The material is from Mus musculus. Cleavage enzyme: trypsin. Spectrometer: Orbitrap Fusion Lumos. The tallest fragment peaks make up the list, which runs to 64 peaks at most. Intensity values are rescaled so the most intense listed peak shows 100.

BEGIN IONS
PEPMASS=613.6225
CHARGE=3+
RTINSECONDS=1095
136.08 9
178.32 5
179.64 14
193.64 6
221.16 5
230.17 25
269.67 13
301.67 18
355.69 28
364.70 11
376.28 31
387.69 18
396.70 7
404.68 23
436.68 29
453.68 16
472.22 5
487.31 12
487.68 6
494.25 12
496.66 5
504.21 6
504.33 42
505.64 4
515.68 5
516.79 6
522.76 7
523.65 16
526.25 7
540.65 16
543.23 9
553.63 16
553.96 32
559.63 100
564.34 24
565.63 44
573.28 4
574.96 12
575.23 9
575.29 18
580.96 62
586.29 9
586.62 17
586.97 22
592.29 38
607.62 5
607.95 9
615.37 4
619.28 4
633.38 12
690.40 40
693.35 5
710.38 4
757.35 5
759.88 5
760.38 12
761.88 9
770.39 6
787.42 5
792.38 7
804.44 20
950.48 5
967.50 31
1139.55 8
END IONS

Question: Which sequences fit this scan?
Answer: [+229.1629]-RM[+15.9949]S[+79.9663]GDYNGEQK[+229.1629] (confidence 0.99)

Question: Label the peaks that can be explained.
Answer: 580.96: precursor-H3PO4^3+, 504.33: y2, 690.40: y4, 592.29: precursor-CH4SO^3+, 376.28: y1, 967.50: y6, 436.68: b5^2+, 230.17: whole tag, 804.44: y5, 301.67: b3-H3PO4^2+, 387.69: b5-H3PO4^2+, 633.38: y3, 487.31: y2-NH3, 607.95: precursor-NH3^3+, 575.23: b7^2+, 136.08: imm(Y), 1139.55: y8, 526.25: b7-H3PO4^2+, 193.64: b1^2+, 787.42: y5-NH3, 950.48: y6-NH3, 607.62: precursor-H2O^3+, 615.37: y3-H2O, 619.28: b9-H3PO4^2+